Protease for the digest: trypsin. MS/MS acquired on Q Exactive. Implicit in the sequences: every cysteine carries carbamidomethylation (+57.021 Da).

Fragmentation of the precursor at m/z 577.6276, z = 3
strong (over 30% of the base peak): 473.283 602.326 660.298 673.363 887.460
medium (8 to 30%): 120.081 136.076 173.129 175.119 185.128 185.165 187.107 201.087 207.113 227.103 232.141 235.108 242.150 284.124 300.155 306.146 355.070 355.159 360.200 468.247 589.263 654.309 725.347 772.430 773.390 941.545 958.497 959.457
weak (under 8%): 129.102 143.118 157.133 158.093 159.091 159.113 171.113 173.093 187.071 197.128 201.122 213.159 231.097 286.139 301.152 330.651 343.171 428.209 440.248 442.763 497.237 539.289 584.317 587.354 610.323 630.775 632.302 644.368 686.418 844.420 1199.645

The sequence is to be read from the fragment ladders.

The precursor m/z of 577.6276 at charge 3+ translates to a neutral mass of 1729.861 Da.

In the y series, reading runs from the C-terminus and begins at water plus a proton (19.018):
y1 175.119: +156.101 = R
y2 232.141: +57.022 = G
y3 360.200: +128.059 = Q
y4 473.283: +113.083 = L/I
y5 602.326: +129.043 = E
y6 673.363: +71.037 = A
y7 772.430: +99.067 = V
y8 887.460: +115.030 = D
y9 958.497: +71.037 = A
y? 1199.645: +241.148 = a gap, perhaps L/I + Q
Step from the last y ion to MH+: 531.22 = residues left unassigned

b series (read from the N-terminus; start 1.007, a proton):
b2 235.108: +234.101 = a gap, perhaps A + Y, or F + S, or H + P
b3 306.146: +71.038 = A
b? 589.263: +283.117 = a gap, perhaps P + W
b? 660.298: +71.035 = A
b? 773.390: +113.092 = L/I
b? 844.420: +71.030 = A
b? 959.457: +115.037 = D

Across the two ladders, b 306.146 to the complement of y 1199.645: 226.08 = a gap, perhaps E + P
Across the two ladders, b 589.263 to the complement of y 1199.645: 57.03 = G

The steps fix <234.101>A<226.08>GALADVAELQGR, where a mass stands for residues that they leave open. I and L are not distinguished.

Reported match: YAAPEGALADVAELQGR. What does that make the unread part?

234.101 Da is YA, whose residues add up to 234.100.
226.08 Da is PE, whose residues add up to 226.095.
The peptide's calculated mass is 1729.864 Da.

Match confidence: 99%
Fragment ions:
y6+ 673.363
y5+ 602.326
y4+ 473.283
y8+ 887.460
b7+ 660.298
b2+ 235.108
Imm-Y 136.076
y3+ 360.200
b10+ 959.457
y7+ 772.430
y1+ 175.119
y2+ 232.141
y9+ 958.497
a2+ 207.113
b8+ 773.390
int. APEG 355.159
int. PEG 284.124
int. AE 201.087
int. PE 227.103
b6+ 589.263
int. LAD 300.155
b3+ 306.146
int. AL 185.128
int. PEGAL 468.247
int. LQ 242.150
int. AE-CO 173.093
y3-NH3+ 343.171
int. EG 187.071
a7+ 632.302
y5-H2O+ 584.317
int. VA 171.113
y1-NH3+ 158.093
int. AL-CO 157.133
int. VA-CO 143.118
y12+ 1199.645
b9+ 844.420
int. ADV 286.139